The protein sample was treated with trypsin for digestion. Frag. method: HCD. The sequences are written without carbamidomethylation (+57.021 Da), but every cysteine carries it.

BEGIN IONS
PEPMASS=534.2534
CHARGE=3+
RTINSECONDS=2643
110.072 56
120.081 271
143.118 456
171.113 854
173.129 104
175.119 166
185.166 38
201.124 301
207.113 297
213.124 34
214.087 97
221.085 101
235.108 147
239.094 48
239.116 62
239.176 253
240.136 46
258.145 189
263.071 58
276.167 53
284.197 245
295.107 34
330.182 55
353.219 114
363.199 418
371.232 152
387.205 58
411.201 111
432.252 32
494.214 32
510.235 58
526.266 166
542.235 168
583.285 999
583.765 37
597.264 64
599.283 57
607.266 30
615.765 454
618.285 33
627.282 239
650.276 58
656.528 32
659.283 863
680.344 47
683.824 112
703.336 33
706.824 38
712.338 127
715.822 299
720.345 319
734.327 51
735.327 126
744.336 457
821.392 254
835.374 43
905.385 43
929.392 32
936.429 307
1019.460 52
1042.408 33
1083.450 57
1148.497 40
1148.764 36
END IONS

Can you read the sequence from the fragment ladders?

The precursor sits at m/z 534.2534 with charge 3+, so the neutral mass is 1599.738 Da.

Stepping through the y ions from the C-terminus, beginning from water plus a proton (19.018):
y1 175.119: +156.101 = R
y2 276.167: +101.048 = T
y3 363.199: +87.032 = S
y4 526.266: +163.067 = Y
y5 583.285: +57.019 = G
y6 720.345: +137.060 = H
y7 821.392: +101.047 = T
y8 936.429: +115.037 = D
y9 1083.450: +147.021 = M(+15.99)
Step from the last y ion to MH+: 517.30 = a gap, left open

b ladder, read from the N-terminal end, beginning with a proton (1.007):
b2 171.113: +170.106 = a gap that could be A + V, or G + L/I
b3 284.197: +113.084 = L/I
b4 371.232: +87.035 = S

b 371.232 plus y 1083.450 differs from the neutral mass plus two protons by 147.07 = F

So far the sequence reads [170.106]LSFM[+15.9949]DTHGYSTR, with masses in place of the unread parts. Read L as L or I.

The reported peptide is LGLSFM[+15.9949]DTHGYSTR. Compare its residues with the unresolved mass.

Gap 170.106 -> LG (170.106)
Calculated mass 1599.735 Da; observed 1599.738 Da.

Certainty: 99%
Fragment ions: 110.072 -> immonium H, 120.081 -> immonium F, 143.118 -> a2, 171.113 -> b2, 173.129 -> int LS-CO, 175.119 -> y1, 201.124 -> int LS, 207.113 -> int SF-CO, 235.108 -> int SF, 239.116 -> int TH, 240.136 -> int GLS-H2O, 258.145 -> int GLS, 263.071 -> int M[+15.9949]D, 276.167 -> y2, 284.197 -> b3, 353.219 -> b4-H2O, 363.199 -> y3, 371.232 -> b4, 411.201 -> y7^2, 510.235 -> y9-CH4SO^2, 526.266 -> y4, 542.235 -> y9^2, 583.285 -> y5, 583.765 -> y10-CH4SO^2, 615.765 -> y10^2, 627.282 -> y11-CH4SO^2, 650.276 -> y11-H2O^2, 659.283 -> y11^2, 683.824 -> y12-CH4SO^2, 706.824 -> y12-H2O^2, 712.338 -> y13-CH4SO^2, 715.822 -> y12^2, 720.345 -> y6, 735.327 -> y13-H2O^2, 744.336 -> y13^2, 821.392 -> y7, 936.429 -> y8, 1019.460 -> y9-CH4SO, 1083.450 -> y9